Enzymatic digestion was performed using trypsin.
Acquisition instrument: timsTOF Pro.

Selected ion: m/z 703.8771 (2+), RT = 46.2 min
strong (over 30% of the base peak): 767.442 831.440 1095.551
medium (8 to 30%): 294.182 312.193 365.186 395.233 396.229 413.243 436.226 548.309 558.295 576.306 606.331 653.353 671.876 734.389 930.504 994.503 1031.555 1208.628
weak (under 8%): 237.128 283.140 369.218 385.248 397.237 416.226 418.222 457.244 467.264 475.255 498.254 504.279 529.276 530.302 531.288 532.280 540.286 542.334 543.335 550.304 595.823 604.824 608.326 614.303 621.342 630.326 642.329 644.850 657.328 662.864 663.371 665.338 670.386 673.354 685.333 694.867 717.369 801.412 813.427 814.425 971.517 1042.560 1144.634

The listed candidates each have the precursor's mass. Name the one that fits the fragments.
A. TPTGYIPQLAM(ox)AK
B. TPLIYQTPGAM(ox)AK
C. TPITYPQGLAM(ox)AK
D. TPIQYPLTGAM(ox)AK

Result: C, TPITYPQGLAM(ox)AK. Ion types: b and y; matched: 7 for A, 9 for B, 18 for C and 9 for D.

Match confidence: 99%
Peak annotations:
m/z 283.140: int. PQG
m/z 294.182: b(3)-H2O
m/z 312.193: b(3)
m/z 365.186: y(3)
m/z 385.248: a(4)
m/z 395.233: b(4)-H2O
m/z 413.243: b(4)
m/z 416.226: y(8)++
m/z 436.226: y(4)
m/z 467.264: int. PQGLA
m/z 475.255: int. PITY
m/z 532.280: y(5)-NH3
m/z 542.334: y(6)-CH4SO
m/z 548.309: a(5)
m/z 558.295: b(5)-H2O
m/z 576.306: b(5)
m/z 595.823: y(11)-H2O++
m/z 604.824: y(11)++
m/z 606.331: y(6)
m/z 614.303: int. PQGLAM(ox)
m/z 653.353: y(12)++
m/z 670.386: y(7)-CH4SO
m/z 671.876: parent-CH4SO++
m/z 673.354: b(6)
m/z 694.867: parent-H2O++
m/z 717.369: y(7)-NH3
m/z 734.389: y(7)
m/z 767.442: y(8)-CH4SO
m/z 801.412: b(7)
m/z 814.425: y(8)-NH3
m/z 831.440: y(8)
m/z 930.504: y(9)-CH4SO
m/z 971.517: b(9)
m/z 994.503: y(9)
m/z 1031.555: y(10)-CH4SO
m/z 1042.560: b(10)
m/z 1095.551: y(10)
m/z 1144.634: y(11)-CH4SO
m/z 1208.628: y(11)